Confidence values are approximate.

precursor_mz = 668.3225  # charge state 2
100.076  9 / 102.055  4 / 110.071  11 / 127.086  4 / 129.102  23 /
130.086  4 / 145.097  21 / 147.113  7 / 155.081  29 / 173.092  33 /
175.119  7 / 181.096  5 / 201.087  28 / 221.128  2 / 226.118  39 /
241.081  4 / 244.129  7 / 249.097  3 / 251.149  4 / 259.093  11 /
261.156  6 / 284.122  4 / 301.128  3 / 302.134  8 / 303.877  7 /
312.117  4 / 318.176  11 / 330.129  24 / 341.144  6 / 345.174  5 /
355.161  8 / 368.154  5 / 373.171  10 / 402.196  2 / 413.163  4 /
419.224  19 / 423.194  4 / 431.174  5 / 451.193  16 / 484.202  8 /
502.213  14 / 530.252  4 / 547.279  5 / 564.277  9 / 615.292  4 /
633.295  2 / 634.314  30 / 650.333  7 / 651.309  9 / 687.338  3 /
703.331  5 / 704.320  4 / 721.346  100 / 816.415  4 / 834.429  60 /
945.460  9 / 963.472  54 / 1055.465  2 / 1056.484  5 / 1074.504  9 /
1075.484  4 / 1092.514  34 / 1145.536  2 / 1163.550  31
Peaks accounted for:
- imm(E), 102.06
- y1-H2O, 129.10
- y1-NH3, 130.09
- a2, 145.10
- y1, 147.11
- b2-H2O, 155.08
- b2, 173.09
- int(AE), 201.09
- b3-H2O, 226.12
- int(EQ[+0.9840]-H2O), 241.08
- b3, 244.13
- int(EQ[+0.9840]), 259.09
- y2, 261.16
- int(TAE-H2O), 284.12
- int(TAE), 302.13
- int(AEQ[+0.9840]-H2O), 312.12
- y3, 318.18
- int(AEQ[+0.9840]), 330.13
- a4, 345.17
- b4-H2O, 355.16
- b4, 373.17
- y4-NH3, 402.20
- y4, 419.22
- int(TAEQ[+0.9840]), 431.17
- b5-H2O, 484.20
- b5, 502.21
- y5-NH3, 530.25
- y5, 547.28
- b6, 615.29
- y6, 634.31
- y7-H2O, 703.33
- y7-NH3, 704.32
- y7, 721.35
- y8-H2O, 816.42
- y8, 834.43
- y9-H2O, 945.46
- y9, 963.47
- y10-H2O, 1074.50
- b11, 1075.48
- y10, 1092.51
- y11-H2O, 1145.54
- y11, 1163.55
Leading candidate: ATAEQ[+0.9840]ISSQTGNK 99%
PTMs: deamidation on Q5 | Formula: C53H90N16O24 | Precursor mass error: -0.7 ppm | Cleavages seen: 11 of 12 | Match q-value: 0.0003 | Protein match: 2,4-dienoyl-CoA reductase [(3E)-enoyl-CoA-producing], mitochondrial (DECR1, Q16698) | Measured neutral mass: 1334.630 Da | Residues whose order the peaks leave open: A1-T2

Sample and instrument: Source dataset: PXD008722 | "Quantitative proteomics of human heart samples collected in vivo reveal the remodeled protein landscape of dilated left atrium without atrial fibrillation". The analysed material came from Homo sapiens. Experimental condition: material: right atrium biopsy; clinical group: mitral valve regurgitation; fraction: 9. For digestion, trypsin was used. The fragmentation method was HCD, and the measurements were made on Q Exactive.